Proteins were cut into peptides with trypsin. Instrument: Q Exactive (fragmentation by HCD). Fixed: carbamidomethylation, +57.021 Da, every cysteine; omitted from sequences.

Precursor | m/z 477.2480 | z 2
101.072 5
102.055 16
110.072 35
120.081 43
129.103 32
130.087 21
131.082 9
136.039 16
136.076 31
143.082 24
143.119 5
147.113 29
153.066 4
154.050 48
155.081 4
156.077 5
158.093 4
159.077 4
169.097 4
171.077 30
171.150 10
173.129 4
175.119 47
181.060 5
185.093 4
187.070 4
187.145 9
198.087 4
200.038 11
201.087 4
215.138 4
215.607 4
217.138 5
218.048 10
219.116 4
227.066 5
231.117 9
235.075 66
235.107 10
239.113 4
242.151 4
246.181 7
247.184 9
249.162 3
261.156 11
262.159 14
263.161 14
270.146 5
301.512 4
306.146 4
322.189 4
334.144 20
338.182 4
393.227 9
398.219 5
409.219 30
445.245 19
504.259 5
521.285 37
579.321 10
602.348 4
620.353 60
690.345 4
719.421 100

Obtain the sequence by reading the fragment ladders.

With a charge of 2+, the precursor at m/z 477.2480 amounts to 952.481 Da as a neutral molecule.

For the y series, read from the C-terminus and start from water plus a proton (19.018):
y1 175.119: +156.101 = R
y2 322.189: +147.070 = F
y3 393.227: +71.038 = A
y4 521.285: +128.058 = Q
y5 620.353: +99.068 = V
y6 719.421: +99.068 = V
Interval from the last y ion to the full peptide (MH+): 234.07 = perhaps M(+15.99) + S (order unknown)

b ladder, starting at 1.007 for a proton, read from the N-terminus:
b2 235.075: +234.068 = perhaps M(+15.99) + S (order unknown)
b3 334.144: +99.069 = V

These steps get as far as [gap 234.068]VVQAFR, leaving the gaps open.

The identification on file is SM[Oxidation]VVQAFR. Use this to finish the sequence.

Gap 234.068 -> SM[Oxidation] (234.067)
Calculated mass 952.480 Da; observed 952.481 Da.

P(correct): 0.99
Fragment ions: 101.072 -> imm(Q); 120.081 -> imm(F); 158.093 -> y1-NH3; 171.077 -> b2-CH4SO; 175.119 -> y1; 219.116 -> int(AF); 235.075 -> b2; 270.146 -> b3-CH4SO; 306.146 -> a3; 322.189 -> y2; 334.144 -> b3; 393.227 -> y3; 504.259 -> y4-NH3; 521.285 -> y4; 620.353 -> y5; 719.421 -> y6